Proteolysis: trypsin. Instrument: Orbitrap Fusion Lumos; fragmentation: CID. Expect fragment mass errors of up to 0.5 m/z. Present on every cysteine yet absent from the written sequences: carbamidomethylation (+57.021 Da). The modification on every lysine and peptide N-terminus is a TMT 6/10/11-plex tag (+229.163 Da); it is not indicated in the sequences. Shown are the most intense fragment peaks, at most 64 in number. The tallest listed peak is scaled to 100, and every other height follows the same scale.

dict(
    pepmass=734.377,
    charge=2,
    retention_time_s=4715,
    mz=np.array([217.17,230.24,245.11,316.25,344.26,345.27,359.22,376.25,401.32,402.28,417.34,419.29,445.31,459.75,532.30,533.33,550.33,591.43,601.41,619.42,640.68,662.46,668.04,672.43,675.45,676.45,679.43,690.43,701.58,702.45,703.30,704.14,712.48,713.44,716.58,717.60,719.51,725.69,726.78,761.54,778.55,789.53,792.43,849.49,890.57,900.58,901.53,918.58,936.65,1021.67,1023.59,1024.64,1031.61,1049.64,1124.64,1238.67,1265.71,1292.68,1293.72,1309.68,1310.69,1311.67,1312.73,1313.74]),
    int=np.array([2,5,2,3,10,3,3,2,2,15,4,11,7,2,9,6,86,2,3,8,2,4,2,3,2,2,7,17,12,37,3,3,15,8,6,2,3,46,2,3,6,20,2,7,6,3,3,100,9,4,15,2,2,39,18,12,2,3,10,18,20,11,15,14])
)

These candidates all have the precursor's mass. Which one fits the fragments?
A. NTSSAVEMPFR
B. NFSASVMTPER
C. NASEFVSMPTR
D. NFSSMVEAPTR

A - NTSSAVEMPFR. b and y ions that find a matching peak: 17 for A, 6 for B, 8 for C and 8 for D.

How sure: secure, 99%
Interpreted peaks:
mz,ion
419.29,y3 +PFR
550.33,y4 +M
679.43,y5 +E
778.55,y6 +V
849.49,y7 +A
936.65,y8 +S
1023.59,y9 +S
1124.64,y10 +T
344.26,b1 +N
445.31,b2 +T
532.30,b3 +S
619.42,b4 +S
690.43,b5 +A
789.53,b6 +V
918.58,b7 +E
1049.64,b8 +M
1293.72,b10 +PF
401.32,y3-H2O
402.28,y3-NH3
601.41,b4-H2O
672.43,b5-H2O
900.58,b7-H2O
1031.61,b8-H2O
316.25,a1
417.34,a2
591.43,a4
890.57,a7
1021.67,a8
725.69,precursor-H2O²⁺
1024.64,y9+i